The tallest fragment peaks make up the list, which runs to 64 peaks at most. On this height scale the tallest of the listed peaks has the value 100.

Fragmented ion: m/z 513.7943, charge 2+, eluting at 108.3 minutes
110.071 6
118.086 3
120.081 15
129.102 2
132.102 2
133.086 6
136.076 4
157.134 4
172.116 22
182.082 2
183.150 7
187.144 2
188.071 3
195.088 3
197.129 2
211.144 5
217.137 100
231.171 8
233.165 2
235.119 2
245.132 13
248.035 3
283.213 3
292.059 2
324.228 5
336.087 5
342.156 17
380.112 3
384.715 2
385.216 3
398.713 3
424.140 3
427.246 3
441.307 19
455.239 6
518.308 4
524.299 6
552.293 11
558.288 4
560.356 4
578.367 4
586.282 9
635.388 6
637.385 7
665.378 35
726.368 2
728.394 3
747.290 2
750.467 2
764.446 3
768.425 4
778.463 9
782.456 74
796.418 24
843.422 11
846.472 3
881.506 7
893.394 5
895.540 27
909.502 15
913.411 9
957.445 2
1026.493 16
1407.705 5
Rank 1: MLFGHPLLV (confidence 99%)
Chemical formula: C50H79N11O10S | Calculated monoisotopic mass: 1025.5732 Da | Error: +0.8 ppm | Backbone bonds with an ion: 7 of 8 | Species: Homo sapiens
Assigned peaks: 110.07 immonium H; 118.09 y1; 120.08 immonium F; 183.15 PL-CO internal; 195.09 GH internal; 211.14 PL internal; 217.14 a2; 231.17 y2; 235.12 HP internal; 245.13 b2; 324.23 PLL internal; 342.16 FGH internal; 398.71 b7++; 441.31 y4; 455.24 LFGH internal; 558.29 a5; 578.37 y5; 586.28 b5; 635.39 y6; 768.43 a7; 782.46 y7; 796.42 b7; 881.51 a8; 895.54 y8; 909.50 b8

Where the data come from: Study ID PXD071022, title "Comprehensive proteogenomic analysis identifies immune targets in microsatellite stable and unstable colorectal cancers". Source species: Homo sapiens. Experimental condition: material: primary tumor tissue (colon); clinical group: colorectal signet ring cell carcinoma; extract: HLA class I peptides (W6/32 immunoprecipitation). Enzyme: none (no digestion step). The spectra were recorded on Orbitrap Ascend.